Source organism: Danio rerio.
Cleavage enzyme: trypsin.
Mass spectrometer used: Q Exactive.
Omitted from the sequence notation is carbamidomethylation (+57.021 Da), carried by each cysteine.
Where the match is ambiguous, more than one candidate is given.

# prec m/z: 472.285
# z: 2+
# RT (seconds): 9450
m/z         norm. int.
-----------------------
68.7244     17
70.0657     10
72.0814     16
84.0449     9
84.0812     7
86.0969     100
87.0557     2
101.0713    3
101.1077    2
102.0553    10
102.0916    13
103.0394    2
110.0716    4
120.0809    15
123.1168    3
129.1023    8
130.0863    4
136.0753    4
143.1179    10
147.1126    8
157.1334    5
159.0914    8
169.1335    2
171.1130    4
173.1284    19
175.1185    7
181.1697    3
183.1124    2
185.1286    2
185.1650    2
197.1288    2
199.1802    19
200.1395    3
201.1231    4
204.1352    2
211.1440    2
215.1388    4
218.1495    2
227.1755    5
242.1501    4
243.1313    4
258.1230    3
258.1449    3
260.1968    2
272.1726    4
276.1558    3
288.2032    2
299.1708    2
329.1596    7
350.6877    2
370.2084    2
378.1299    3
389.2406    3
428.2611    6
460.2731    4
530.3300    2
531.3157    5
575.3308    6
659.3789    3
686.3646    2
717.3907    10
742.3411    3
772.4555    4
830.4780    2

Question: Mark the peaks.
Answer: [(147.1126, "y1 +K"), (276.1558, "y2 +E"), (389.2406, "y3 +L"), (460.2731, "y4 +A"), (531.3157, "y5 +A"), (717.3907, "y6 +W"), (830.4780, "y7 +L"), (227.1755, "b2 +LL"), (129.1023, "y1-H2O"), (130.0863, "y1-NH3"), (258.1449, "y2-H2O"), (350.6877, "y6-NH3^2+"), (199.1802, "a2"), (157.1334, "int(AL-CO)"), (185.1286, "int(AL)"), (258.1230, "int(WA)"), (329.1596, "int(WAA)"), (84.0449, "imm(E-H2O)"), (84.0812, "imm(K-NH3)"), (86.0969, "imm(L/I)"), (101.1077, "imm(K)"), (102.0553, "imm(E)"), (159.0914, "imm(W)")]

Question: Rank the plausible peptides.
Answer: LLWAALEK (0.99)